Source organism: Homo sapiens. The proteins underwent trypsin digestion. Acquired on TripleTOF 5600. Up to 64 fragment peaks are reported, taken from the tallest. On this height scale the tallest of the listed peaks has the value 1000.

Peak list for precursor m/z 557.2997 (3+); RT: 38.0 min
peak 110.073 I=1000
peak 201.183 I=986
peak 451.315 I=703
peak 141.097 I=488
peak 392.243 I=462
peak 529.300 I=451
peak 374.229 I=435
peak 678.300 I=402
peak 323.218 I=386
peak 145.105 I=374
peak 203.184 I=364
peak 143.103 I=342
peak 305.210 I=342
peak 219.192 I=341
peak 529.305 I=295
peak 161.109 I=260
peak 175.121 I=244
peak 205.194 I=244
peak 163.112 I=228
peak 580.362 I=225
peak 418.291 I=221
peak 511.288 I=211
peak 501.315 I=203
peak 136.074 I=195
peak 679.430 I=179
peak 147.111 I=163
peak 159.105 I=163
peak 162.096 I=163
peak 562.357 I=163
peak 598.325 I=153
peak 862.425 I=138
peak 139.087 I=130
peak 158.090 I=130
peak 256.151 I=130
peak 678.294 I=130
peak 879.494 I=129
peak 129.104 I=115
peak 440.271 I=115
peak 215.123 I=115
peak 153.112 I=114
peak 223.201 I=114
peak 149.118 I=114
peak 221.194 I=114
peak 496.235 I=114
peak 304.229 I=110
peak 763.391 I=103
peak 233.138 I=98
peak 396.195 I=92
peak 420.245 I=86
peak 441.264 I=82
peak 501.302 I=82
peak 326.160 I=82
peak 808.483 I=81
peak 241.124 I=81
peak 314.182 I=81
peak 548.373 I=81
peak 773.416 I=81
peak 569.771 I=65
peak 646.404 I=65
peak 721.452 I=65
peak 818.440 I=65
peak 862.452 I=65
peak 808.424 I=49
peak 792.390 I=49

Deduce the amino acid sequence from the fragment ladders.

The precursor at m/z 557.2997 with charge 3+ has a neutral mass of 1668.877 Da.

y ions read from the C-terminal end; the starting point is water plus a proton (19.018):
y1 451.315: +432.297 = K(+304.21)
y2 580.362: +129.047 = E
y3 679.430: +99.068 = V
y4 808.483: +129.053 = E
Intact peptide (MH+) less the final y ion: 861.40 = a gap (residues unknown)

b fragments, read from the N-terminus, starting with one proton (1.007):
b1 392.243: +391.236 = S with the terminal +304.21
b2 529.305: +137.062 = H
b3 678.300: +148.995 = C(+45.99)
b5 862.425: +184.125 = a gap, perhaps A + L/I

Partial sequence: [iTRAQ8plex]-SHC[Methylthio]{184.125}EVEK[iTRAQ8plex].

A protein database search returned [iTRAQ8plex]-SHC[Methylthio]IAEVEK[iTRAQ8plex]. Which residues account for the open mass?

184.125 Da is IA, whose residues add up to 184.121.
Calculated mass 1668.879 Da; observed 1668.877 Da.

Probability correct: 99%
Ions assigned:
110.073: immonium H
256.151: b2-H2O++
305.210: whole tag
392.243: b1
396.195: b4++
451.315: y1
496.235: b6++
501.315: a2
511.288: b2-H2O
529.305: b2
562.357: y2-H2O
580.362: y2
678.300: b3
679.430: y3
808.483: y4
862.425: b5
879.494: y5